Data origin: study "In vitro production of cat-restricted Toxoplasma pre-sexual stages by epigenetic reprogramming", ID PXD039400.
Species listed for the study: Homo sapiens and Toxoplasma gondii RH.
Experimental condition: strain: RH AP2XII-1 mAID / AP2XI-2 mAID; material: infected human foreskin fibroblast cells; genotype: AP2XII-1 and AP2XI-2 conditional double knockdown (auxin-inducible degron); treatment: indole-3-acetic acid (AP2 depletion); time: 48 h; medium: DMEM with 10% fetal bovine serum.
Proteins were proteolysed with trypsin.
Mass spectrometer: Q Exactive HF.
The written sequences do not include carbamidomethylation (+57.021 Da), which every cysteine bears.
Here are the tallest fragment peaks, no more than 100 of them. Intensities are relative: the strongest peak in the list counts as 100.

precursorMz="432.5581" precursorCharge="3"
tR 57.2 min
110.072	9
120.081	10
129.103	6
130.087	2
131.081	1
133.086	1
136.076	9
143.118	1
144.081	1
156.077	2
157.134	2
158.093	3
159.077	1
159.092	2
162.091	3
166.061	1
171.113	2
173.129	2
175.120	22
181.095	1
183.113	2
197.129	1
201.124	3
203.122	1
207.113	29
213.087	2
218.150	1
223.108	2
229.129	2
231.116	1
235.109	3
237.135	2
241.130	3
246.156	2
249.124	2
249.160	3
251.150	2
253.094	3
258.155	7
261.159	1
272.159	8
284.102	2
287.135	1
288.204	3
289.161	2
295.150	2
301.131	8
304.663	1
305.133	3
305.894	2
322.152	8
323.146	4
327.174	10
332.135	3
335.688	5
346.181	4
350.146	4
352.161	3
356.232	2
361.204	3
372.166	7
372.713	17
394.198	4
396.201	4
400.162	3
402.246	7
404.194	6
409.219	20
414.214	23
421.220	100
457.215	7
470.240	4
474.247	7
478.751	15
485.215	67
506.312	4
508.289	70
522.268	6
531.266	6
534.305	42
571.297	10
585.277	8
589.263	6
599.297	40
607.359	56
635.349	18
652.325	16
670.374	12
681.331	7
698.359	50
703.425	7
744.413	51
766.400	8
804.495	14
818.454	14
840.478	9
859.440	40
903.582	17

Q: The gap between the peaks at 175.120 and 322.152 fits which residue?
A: Delta = 147.032; match: methionine (M) with oxidation (residue mass 147.035).

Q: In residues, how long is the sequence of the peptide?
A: A total of 10 residues.

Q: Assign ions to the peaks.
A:
y1 175.12
y2 322.15
y3 485.22
b3 414.21
b5 599.30
b6 698.36
y1-NH3 158.09
y2-CH4SO 258.16
y2-NH3 305.13
y3-CH4SO 421.22
y4-CH4SO 534.31
y7-CH4SO 818.45
b3-H2O 396.20
b6-NH3 681.33
b8-H2O^2 478.75
a2 249.16
a5 571.30
HAN internal 323.15
YHA internal 372.17
immonium H 110.07
immonium Y 136.08

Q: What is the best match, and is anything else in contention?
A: LYHANVLYM[+15.9949]R
Reliability: secure, 99%
Probable co-eluting peptide: SFTPDHVVYAR (3+), giving b2 235.11, y2 246.16, y3 409.22, y4 508.29, y5 607.36, y6 744.41, y7 859.44